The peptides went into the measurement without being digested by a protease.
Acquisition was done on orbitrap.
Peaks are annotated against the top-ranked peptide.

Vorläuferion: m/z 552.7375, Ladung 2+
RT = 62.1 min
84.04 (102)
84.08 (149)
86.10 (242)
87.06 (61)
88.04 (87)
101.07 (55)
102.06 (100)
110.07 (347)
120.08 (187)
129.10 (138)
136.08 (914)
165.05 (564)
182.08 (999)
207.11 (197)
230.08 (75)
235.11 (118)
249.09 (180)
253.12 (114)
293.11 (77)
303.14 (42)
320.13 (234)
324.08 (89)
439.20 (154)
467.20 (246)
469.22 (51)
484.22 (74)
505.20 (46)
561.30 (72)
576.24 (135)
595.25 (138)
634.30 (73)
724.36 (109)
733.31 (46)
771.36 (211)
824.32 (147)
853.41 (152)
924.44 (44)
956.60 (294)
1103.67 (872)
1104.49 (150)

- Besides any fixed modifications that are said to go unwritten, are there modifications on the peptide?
  Yes, the peptide has oxidation on M2.

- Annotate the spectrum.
  182.08 y_1, 136.08 immonium Y, 467.20 b_4, 320.13 b_3, 120.08 immonium F, 249.09 b_2, 439.20 a_4, 824.32 b_7, 595.25 b_5, 84.04 immonium Q-17, 88.04 immonium D, 87.06 immonium N, 101.07 immonium Q, 505.20 int FQND

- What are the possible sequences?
  TM[Oxidation]AFQNDVY
Confidence: confident, 99%

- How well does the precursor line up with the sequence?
  The error is +1.0 ppm, given a calculated m/z of 552.7370.